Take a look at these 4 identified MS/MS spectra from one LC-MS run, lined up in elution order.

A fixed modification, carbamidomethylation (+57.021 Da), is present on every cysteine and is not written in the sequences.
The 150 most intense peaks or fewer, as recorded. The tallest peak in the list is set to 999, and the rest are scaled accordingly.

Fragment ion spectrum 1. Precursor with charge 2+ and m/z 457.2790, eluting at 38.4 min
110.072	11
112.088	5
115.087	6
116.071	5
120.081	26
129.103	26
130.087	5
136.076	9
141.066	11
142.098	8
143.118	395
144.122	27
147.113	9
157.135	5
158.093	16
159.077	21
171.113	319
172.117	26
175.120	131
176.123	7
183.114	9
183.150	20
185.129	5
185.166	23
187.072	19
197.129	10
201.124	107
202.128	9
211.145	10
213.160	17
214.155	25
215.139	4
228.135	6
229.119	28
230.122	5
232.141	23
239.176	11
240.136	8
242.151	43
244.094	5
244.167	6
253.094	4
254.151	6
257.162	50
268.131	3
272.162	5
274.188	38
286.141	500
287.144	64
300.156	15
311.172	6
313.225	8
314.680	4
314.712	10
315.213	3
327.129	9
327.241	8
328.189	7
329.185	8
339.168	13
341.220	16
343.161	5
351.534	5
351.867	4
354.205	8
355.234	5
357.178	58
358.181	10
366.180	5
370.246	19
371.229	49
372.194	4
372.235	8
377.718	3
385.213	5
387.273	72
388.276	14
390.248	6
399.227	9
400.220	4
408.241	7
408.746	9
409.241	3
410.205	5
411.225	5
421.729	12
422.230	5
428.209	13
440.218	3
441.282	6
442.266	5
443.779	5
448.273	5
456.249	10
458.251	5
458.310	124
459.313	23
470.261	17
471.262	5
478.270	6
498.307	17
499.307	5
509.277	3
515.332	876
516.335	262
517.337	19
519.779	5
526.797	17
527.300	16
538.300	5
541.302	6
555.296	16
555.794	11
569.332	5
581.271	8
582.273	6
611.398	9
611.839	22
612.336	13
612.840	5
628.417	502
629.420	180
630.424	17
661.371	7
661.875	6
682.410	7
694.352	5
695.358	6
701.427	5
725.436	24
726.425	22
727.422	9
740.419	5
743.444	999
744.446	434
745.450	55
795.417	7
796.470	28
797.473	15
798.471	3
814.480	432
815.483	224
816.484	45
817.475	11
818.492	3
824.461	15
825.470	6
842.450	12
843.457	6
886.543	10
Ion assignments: y1 +R 175.120 | y2 +V 274.188 | y3 +I 387.273 | y5 +GA 515.332 | y6 +L 628.417 | y6++ 314.712 | y7 +D 743.444 | y8 +A 814.480 | b2 +VA 171.113 | b3 +D 286.141 | b4 +L 399.227 | y1-NH3 158.093 | y2-NH3 257.162 | y3-NH3 370.246 | y4-NH3 441.282 | y5-NH3 498.307 | y7-H2O 725.436 | y8-H2O 796.470 | b3-H2O 268.131 | b6-H2O 509.277 | a2 143.118 | a4 371.229 | parent-H2O++ 448.273 | internal-AI-CO 157.135 | internal-AD-CO 159.077 | internal-AI 185.129 | internal-IV-CO 185.166 | internal-AD 187.072 | internal-DL-CO 201.124 | internal-IV 213.160 | internal-DL 229.119 | internal-LGA 242.151 | internal-ADL 300.156 | internal-GAIV 341.220 | internal-LGAI 355.234 | internal-ADLG 357.178 | immonium R-NH3 112.088 | a2 isotope 144.122 | b2 isotope 172.117 | y1 isotope 176.123 | internal-DL-CO isotope 202.128 | internal-DL isotope 230.122 | b3 isotope 287.144 | y6++ isotope 315.213 | internal-ADLG isotope 358.181 | a4 isotope 372.235 | y3 isotope 388.276 | y5-NH3 isotope 499.307 | y5 isotope 516.335 | y5 2nd isotope 517.337 | y6 isotope 629.420 | y6 2nd isotope 630.424 | y7 isotope 744.446 | y7 2nd isotope 745.450 | y8-H2O isotope 797.473 | y8-H2O 2nd isotope 798.471 | y8 isotope 815.483 | y8 2nd isotope 816.484
Candidate sequences: {"VADLGAIVR": "99%"}
Molecular formula: C40H72N12O12 | Precursor mass error: +4.6 ppm

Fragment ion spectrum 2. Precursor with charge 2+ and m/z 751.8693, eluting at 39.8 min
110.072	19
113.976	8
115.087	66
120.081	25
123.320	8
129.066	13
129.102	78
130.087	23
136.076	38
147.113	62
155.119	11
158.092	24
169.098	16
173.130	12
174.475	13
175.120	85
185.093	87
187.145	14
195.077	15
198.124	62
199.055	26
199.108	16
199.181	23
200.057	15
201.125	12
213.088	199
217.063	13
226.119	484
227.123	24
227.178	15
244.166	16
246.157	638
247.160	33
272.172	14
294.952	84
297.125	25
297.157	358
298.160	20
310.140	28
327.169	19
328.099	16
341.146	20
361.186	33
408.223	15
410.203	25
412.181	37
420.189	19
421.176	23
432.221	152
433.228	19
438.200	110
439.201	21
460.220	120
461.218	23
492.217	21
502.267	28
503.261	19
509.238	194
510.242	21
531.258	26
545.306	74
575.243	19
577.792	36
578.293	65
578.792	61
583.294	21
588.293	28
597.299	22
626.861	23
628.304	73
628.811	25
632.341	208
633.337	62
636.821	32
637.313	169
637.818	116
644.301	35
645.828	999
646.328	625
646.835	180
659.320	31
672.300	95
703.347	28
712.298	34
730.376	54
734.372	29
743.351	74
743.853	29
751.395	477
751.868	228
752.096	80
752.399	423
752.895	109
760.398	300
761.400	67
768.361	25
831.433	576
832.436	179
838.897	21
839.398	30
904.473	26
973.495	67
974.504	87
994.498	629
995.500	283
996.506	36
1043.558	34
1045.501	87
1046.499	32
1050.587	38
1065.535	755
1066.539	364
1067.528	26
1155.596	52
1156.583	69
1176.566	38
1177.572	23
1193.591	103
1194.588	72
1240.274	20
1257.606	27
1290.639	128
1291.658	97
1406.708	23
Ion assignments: y1 +R 175.120 | y2 +A 246.157 | y3 +D 361.186 | y4 +A 432.221 | y5 +I 545.306 | y6 +S 632.341 | y7 +Q 760.398 | y8 +A 831.433 | y9 +Y 994.498 | y10 +A 1065.535 | y11 +Q 1193.591 | y11++ 597.299 | y12 +P 1290.639 | y12++ 645.828 | y13++ +D 703.347 | b2 +PD 213.088 | b3 +P 310.140 | b4 +Q 438.200 | b5 +A 509.238 | b6 +Y 672.300 | y1-NH3 158.092 | y11-NH3 1176.566 | y11-H2O++ 588.293 | y12-H2O++ 636.821 | y12-NH3++ 637.313 | b2-H2O 195.077 | b4-H2O 420.189 | b4-NH3 421.176 | a2 185.093 | a4 410.203 | a6 644.301 | parent-NH3++ 743.351 | parent++ 751.868 | internal-SI-CO 173.130 | internal-PQ-CO 198.124 | internal-SI 201.125 | internal-PQ 226.119 | internal-PQA 297.157 | internal-DPQ 341.146 | internal-DPQA 412.181 | internal-PQAY 460.220 | internal-PQAYA 531.258 | internal-PQAYAQ 659.320 | immonium Y 136.076 | internal-PQ isotope 227.123 | y2 isotope 247.160 | internal-PQA isotope 298.160 | y4 isotope 433.228 | b4 isotope 439.201 | b5 isotope 510.242 | y12-NH3++ isotope 637.818 | y12++ isotope 646.328 | y12++ 2nd isotope 646.835 | parent-NH3++ isotope 743.853 | y7 isotope 761.400 | y8 isotope 832.436 | y9 isotope 995.500 | y9 2nd isotope 996.506 | y10 isotope 1066.539 | y11-NH3 isotope 1177.572 | y11 isotope 1194.588
Candidate sequences: {"PDPQAYAQSIADAR": "99%"}
Molecular formula: C64H99N19O23 | Precursor mass error: +5.3 ppm

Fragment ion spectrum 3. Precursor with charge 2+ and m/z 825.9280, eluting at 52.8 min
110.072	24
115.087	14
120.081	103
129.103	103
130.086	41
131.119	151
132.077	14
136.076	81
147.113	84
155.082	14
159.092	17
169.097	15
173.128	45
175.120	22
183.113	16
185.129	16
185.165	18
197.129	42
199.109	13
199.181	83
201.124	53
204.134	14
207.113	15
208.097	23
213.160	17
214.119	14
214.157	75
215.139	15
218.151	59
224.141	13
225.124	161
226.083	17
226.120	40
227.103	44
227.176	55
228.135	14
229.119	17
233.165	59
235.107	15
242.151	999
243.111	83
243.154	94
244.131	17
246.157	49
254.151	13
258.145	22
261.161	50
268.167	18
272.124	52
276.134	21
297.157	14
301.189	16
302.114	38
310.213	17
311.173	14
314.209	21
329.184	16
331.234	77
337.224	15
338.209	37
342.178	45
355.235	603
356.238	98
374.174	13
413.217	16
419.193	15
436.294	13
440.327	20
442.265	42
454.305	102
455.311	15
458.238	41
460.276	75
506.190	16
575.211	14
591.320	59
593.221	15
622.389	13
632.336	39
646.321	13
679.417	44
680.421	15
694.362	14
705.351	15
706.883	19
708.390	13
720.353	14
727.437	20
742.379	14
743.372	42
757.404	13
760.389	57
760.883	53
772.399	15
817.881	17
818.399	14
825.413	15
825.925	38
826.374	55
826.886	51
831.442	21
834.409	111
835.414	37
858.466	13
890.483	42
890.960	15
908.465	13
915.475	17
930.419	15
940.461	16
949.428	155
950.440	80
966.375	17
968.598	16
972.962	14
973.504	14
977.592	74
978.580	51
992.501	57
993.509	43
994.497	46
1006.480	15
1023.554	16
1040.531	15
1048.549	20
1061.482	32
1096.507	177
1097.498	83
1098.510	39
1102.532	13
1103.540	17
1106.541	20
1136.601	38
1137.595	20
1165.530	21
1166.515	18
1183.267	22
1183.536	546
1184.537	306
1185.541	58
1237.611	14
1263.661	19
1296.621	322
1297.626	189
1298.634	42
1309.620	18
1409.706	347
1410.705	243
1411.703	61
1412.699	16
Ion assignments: y1 +K 147.113 | y2 +A 218.151 | y3 +L 331.234 | y4 +E 460.276 | y5 +M 591.320 | y7 +NE 834.409 | y8 +D 949.428 | y9 +F 1096.507 | y10 +S 1183.536 | y11 +L 1296.621 | y12 +L 1409.706 | y12++ 705.351 | b2 +IQ 242.151 | b3 +L 355.235 | y1-H2O 129.103 | y1-NH3 130.086 | y2-NH3 201.124 | y3-NH3 314.209 | y4-H2O 442.265 | y10-H2O 1165.530 | y10-NH3 1166.515 | b2-H2O 224.141 | b2-NH3 225.124 | b3-H2O 337.224 | b3-NH3 338.209 | a2 214.157 | parent++ 825.925 | internal-LA 185.129 | internal-LL-CO 199.181 | internal-SF-CO 207.113 | internal-LL 227.176 | internal-SF 235.107 | internal-MEL 374.174 | internal-FDNE 506.190 | immonium F 120.081 | b2 isotope 243.154 | b3 isotope 356.238 | y7 isotope 835.414 | y10 isotope 1184.537 | y10 2nd isotope 1185.541 | y11 isotope 1297.626 | y11 2nd isotope 1298.634 | y12 isotope 1410.705 | y12 2nd isotope 1411.703 | y12 3rd isotope 1412.699
Candidate sequences: {"IQLLSFDNEMELAK": "99%"}
Molecular formula: C73H119N17O24S | Precursor mass error: +4.8 ppm

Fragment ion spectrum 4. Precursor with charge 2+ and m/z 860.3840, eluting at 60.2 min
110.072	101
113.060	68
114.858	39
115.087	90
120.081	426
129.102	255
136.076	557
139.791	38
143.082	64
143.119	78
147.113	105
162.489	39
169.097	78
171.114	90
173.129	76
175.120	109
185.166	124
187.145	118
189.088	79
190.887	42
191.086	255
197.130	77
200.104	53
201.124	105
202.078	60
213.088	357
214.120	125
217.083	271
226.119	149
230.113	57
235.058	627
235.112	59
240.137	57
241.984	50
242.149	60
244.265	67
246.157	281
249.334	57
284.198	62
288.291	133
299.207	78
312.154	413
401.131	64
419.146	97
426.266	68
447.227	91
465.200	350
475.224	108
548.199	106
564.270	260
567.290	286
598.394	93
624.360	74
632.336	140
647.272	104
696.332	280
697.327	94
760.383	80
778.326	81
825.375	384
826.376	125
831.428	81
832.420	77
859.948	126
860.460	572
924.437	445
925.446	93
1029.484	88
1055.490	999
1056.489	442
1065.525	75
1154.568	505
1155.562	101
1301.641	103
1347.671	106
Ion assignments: y1 +R 175.120 | y5 567.290 | y6 +E 696.332 | y7 +E 825.375 | y8 +V 924.437 | y9 +M 1055.490 | y10 +V 1154.568 | y11 +F 1301.641 | b2 +SE 217.083 | b4 +SD 419.146 | b4-H2O 401.131 | b5-H2O 548.199 | b6-H2O 647.272 | a2 189.088 | immonium F 120.081 | y7 isotope 826.376 | y8 isotope 925.446 | y9 isotope 1056.489 | y10 isotope 1155.562
Candidate sequences: {"SESDFVMVEEGFSTR": "99%"}
Molecular formula: C73H110N18O28S | Precursor mass error: +4.5 ppm

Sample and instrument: Organism of origin: Homo sapiens. Note that fragmentation was by HCD.